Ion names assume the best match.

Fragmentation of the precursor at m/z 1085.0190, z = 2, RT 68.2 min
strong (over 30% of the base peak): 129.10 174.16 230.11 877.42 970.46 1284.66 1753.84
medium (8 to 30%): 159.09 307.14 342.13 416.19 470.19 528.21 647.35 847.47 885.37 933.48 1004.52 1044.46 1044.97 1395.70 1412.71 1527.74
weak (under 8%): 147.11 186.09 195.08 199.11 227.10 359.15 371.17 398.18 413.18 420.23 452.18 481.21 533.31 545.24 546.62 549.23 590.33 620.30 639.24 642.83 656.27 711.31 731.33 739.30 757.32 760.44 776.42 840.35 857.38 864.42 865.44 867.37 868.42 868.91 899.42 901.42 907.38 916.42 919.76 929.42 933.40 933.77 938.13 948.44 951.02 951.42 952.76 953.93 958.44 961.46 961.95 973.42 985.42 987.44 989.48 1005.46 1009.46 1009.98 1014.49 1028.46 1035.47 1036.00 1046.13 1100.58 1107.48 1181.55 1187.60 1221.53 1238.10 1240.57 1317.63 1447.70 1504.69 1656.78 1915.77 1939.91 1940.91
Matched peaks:
- 1284.66: y13
- 230.11: b2
- 877.42: y17²⁺
- 970.46: y18²⁺
- 1753.84: y17
- 129.10: y1-H2O
- 647.35: y6
- 416.19: b3
- 470.19: int PEDQ
- 1395.70: y14-NH3
- 159.09: immonium W
- 307.14: y2
- 1527.74: y15
- 885.37: b7
- 528.21: int WPED
- 847.47: y8
- 1412.71: y14
- 342.13: int PED
- 227.10: int PE
- 420.23: y3
- 590.33: y5
- 1940.91: y18+i
- 1187.60: y12
- 147.11: y1
- 1656.78: y16
- 757.32: b6
- 642.83: y13²⁺
- 760.44: y7
- 867.37: b7-H2O
- 961.46: y18-H2O²⁺
- 868.91: y17-NH3²⁺
- 1100.58: y11
- 1939.91: y18
- 413.18: int WPE
- 961.95: y18-NH3²⁺
- 199.11: int PE-CO
- 533.31: y4
- 868.42: y17-H2O²⁺
- 739.30: b6-H2O
- 398.18: b3-H2O
Possible sequences: {"TQWPEDQPSN(-nh3)GVSIGGLLC(cam)K": "likely"}

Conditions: The material is from Candida albicans. Digested with trypsin. Note that the instrument was Q Exactive HF.